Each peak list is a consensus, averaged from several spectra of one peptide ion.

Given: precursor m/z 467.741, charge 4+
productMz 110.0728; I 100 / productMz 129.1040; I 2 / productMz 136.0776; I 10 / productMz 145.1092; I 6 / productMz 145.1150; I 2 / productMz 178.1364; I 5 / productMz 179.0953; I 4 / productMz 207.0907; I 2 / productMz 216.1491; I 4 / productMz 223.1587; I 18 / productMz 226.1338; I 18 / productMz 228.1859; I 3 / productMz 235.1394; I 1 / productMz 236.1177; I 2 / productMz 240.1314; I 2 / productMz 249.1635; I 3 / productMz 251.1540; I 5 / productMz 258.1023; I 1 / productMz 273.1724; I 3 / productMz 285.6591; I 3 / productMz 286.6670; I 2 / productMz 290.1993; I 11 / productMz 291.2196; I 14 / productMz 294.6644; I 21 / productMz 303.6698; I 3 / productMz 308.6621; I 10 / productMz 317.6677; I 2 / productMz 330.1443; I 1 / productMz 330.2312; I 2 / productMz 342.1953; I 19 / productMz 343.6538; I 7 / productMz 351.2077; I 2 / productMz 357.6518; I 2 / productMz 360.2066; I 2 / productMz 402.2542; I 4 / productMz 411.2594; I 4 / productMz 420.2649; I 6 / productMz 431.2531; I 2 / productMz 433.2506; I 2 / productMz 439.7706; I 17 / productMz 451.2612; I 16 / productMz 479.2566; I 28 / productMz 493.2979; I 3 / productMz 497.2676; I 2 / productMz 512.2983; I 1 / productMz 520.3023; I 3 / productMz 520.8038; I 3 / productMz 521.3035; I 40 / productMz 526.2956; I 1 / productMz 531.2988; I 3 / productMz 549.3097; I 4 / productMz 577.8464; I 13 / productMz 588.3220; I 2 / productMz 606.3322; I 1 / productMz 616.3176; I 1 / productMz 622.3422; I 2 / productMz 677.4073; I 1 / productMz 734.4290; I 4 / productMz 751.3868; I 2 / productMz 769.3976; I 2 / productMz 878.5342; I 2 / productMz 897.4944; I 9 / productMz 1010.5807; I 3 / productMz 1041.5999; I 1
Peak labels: y1 +K(itraq4) = 291.22, y2 +E = 420.26, y3 +E = 549.31, y4++ +K(itraq4) = 411.26, y5 +G = 878.53, y5++ = 439.77, y6 +Y = 1041.60, y6++ = 521.30, y7++ +I = 577.85, y8+++ +H = 431.25, b1 +(itraq4)-A = 216.15, b2 +G = 273.17, b5++ +S(ph)HH = 357.65, y2-H2O = 402.25, y3-H2O = 531.30, y6-H2O++ = 512.30, b3-H3PO4 = 342.20, b4-H3PO4 = 479.26, b4-H3PO4++ = 240.13, b5-H3PO4 = 616.32, b5-H3PO4++ = 308.66, int(HI-CO) = 223.16, int(HI) = 251.15, int(GK(itraq4)) = 330.23, int(YGK(itraq4)) = 493.30, int(GK(itraq4)EE) = 588.32, int(YGK(itraq4)E) = 622.34, immonium H = 110.07, immonium Y = 136.08, tag ion = 145.11
ID: (itraq4)-AGS(ph)HHIYGK(itraq4)EEK(itraq4)
Match confidence: almost certain, 99%
Molecular formula: C71[13C]9H127N21[15N]3O25P
Theoretical neutral mass: 1866.9355 Da
Share of listed intensity explained: 69%
Backbone bonds with an ion: 10 of 11

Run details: Sample origin: Plasmodium falciparum. Fragmentation method: HCD.